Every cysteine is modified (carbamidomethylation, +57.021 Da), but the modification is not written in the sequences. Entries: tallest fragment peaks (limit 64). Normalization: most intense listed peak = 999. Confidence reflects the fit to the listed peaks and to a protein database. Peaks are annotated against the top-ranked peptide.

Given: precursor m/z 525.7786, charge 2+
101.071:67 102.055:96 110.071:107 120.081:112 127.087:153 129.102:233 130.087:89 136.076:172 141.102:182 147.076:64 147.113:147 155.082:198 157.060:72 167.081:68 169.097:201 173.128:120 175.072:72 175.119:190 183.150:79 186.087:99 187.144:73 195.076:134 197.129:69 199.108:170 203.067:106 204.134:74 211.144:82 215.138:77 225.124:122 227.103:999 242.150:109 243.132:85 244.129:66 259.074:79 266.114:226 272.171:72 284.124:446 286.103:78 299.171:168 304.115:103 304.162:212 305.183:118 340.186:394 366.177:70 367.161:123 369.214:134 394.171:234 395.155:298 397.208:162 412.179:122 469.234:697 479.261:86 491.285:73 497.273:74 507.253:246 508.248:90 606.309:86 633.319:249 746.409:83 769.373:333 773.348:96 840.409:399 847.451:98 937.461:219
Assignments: 469.23 -> y9++, 840.41 -> y8, 769.37 -> y7, 129.10 -> y1-H2O, 937.46 -> y9, 136.08 -> immonium Y, 147.11 -> y1, 305.18 -> y3, 130.09 -> y1-NH3, 606.31 -> y6, 211.14 -> b2, 183.15 -> a2, 204.13 -> y2, 491.29 -> y5
Putative peptide: IPAYDSVTGK (confidence 99%)
Elemental formula: C47H75N11O16 | Calculated monoisotopic mass: 1049.5393 Da | Error: +3.2 ppm | Intensity explained: 27% | Bond coverage: 8 of 9 | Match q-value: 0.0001 | Stretches of unproven order: S6-V7

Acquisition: Enzyme used for proteolysis: trypsin. The fragments were produced by HCD.